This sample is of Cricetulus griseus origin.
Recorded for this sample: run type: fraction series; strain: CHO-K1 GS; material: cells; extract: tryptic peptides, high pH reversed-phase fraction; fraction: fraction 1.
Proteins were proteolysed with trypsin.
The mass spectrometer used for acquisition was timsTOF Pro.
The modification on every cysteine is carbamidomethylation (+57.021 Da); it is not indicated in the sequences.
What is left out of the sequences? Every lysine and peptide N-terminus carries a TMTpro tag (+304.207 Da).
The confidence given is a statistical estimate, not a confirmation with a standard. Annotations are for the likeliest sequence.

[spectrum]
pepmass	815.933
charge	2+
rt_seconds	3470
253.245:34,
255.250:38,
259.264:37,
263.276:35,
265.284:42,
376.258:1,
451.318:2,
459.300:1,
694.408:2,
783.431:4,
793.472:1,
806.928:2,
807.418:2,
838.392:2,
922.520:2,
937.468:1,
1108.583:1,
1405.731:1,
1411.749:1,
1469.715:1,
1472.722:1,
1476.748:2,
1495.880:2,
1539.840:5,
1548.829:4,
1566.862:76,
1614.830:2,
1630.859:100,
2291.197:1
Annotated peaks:
y1: 451.318
y3: 694.408
y4: 793.472
y5: 922.520
y7: 1108.583
b1: 376.258
b5: 838.392
b6: 937.468
precursor-H2O++: 806.928
precursor-NH3++: 807.418
precursor: 1630.859
Hits: {"AM[Oxidation]ADEVNEK": 0.90}
Formula: C56[13C]14H117N13[15N]4O24S
Explained intensity: 29%
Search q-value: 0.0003
From protein: Caveolin (Cav1, A0A8C2MM44)
Position in protein: 31-39
Measured neutral mass: 1629.851 Da